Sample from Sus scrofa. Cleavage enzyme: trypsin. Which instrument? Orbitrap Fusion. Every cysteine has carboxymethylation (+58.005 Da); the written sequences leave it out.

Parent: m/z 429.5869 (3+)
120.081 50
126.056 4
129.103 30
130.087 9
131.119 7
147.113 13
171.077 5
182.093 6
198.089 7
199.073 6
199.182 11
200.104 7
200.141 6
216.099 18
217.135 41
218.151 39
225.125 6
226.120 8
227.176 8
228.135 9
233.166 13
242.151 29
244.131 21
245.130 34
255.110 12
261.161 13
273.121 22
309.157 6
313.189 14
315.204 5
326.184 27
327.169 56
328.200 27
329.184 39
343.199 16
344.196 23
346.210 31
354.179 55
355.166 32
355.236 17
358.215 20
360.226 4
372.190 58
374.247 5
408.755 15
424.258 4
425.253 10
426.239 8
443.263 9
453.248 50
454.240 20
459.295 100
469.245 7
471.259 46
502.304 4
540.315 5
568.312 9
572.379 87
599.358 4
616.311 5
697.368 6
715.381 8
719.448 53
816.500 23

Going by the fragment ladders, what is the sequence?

Converting the precursor at m/z 429.5869 (3+) to neutral mass gives 1285.739 Da.

y series from the C-terminal end, starting value H2O + H+ (19.018):
y1 147.113: +128.095 = K
y2 218.151: +71.038 = A
y3 346.210: +128.059 = Q
y4 459.295: +113.085 = L/I
y5 572.379: +113.084 = L/I
y6 719.448: +147.069 = F
y7 816.500: +97.052 = P
Intact peptide (MH+) less the final y ion: 470.25 = an open gap

b series, read from the N-terminus, beginning at a proton (1.007):
b2 216.099: +215.092 = a gap, perhaps N + T, or Q + S
b3 273.121: +57.022 = G
b4 372.190: +99.069 = V
b5 471.259: +99.069 = V
b6 568.312: +97.053 = P
b7 715.381: +147.069 = F

These steps get as far as [gap 215.092]GVVPFLLQAK, leaving the gaps open. L stands for leucine or isoleucine, which have the same mass.

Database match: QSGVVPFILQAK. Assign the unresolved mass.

Gap 215.092 -> QS (215.091)
Its calculated mass is 1285.739 Da, and the precursor gives 1285.739.

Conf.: 99%
Ions assigned: imm. F = 120.081, y(1)-H2O+ = 129.103, y(1)-NH3+ = 130.087, y(1)+ = 147.113, b(2)-H2O+ = 198.089, b(2)-NH3+ = 199.073, internal-IL-CO = 199.182, internal-QA = 200.104, y(2)-H2O+ = 200.141, b(2)+ = 216.099, internal-PF-CO = 217.135, y(2)+ = 218.151, internal-SGV-H2O = 226.120, internal-IL = 227.176, internal-FI-CO = 233.166, internal-LQ = 242.151, internal-SGV = 244.131, internal-PF = 245.130, b(3)-H2O+ = 255.110, internal-FI = 261.161, b(3)+ = 273.121, internal-LQA = 313.189, y(3)-H2O+ = 328.200, y(3)-NH3+ = 329.184, internal-SGVV = 343.199, a(4)+ = 344.196, y(3)+ = 346.210, b(4)-H2O+ = 354.179, b(4)-NH3+ = 355.166, internal-ILQ = 355.236, internal-PFI = 358.215, y(6)++ = 360.226, b(4)+ = 372.190, internal-FIL = 374.247, y(7)++ = 408.755, a(5)+ = 443.263, b(5)-H2O+ = 453.248, y(4)+ = 459.295, b(5)+ = 471.259, internal-FILQ = 502.304, a(6)+ = 540.315, b(6)+ = 568.312, y(5)+ = 572.379, internal-PFILQ = 599.358, b(7)-H2O+ = 697.368, b(7)+ = 715.381, y(6)+ = 719.448, y(7)+ = 816.500